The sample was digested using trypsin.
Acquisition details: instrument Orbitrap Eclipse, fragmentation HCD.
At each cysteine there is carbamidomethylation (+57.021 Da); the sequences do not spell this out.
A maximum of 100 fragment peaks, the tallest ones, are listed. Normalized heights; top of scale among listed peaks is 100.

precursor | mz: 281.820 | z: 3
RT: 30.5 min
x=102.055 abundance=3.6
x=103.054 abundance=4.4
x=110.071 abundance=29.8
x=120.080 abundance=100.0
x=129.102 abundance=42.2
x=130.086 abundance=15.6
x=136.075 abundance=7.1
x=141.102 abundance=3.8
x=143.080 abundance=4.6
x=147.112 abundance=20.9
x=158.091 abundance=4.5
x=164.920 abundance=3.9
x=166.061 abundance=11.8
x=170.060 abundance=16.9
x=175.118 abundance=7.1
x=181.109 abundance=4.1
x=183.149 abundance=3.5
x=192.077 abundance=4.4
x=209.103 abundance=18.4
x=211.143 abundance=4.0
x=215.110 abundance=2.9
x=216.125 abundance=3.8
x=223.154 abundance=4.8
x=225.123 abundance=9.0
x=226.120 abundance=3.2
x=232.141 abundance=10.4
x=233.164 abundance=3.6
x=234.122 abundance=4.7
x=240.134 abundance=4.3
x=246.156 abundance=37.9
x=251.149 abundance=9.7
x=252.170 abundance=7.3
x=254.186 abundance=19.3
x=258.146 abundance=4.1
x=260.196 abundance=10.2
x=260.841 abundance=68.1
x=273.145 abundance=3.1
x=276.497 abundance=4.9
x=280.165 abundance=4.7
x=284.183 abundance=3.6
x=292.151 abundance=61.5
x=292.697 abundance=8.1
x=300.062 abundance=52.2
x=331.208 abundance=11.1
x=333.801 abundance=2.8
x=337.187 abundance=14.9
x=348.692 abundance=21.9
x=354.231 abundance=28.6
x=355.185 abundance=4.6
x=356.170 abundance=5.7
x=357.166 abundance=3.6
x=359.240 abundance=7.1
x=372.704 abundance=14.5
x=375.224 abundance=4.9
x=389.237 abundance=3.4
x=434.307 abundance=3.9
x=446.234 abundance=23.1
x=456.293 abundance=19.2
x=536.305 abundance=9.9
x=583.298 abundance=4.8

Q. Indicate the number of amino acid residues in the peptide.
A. A total of 7 residues.

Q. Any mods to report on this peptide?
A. No reportable modification.

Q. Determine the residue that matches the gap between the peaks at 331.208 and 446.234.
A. The difference is 115.026, which corresponds to aspartate (D), residue mass 115.027.

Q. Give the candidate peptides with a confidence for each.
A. FLHDVGR
Probability correct: 99%

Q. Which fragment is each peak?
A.
110.07: Imm-H
120.08: Imm-F
158.09: y1-NH3
175.12: y1
215.11: y2-NH3
232.14: y2
233.16: a2
292.15: y5^2+
331.21: y3
348.69: y6^2+
446.23: y4
583.30: y5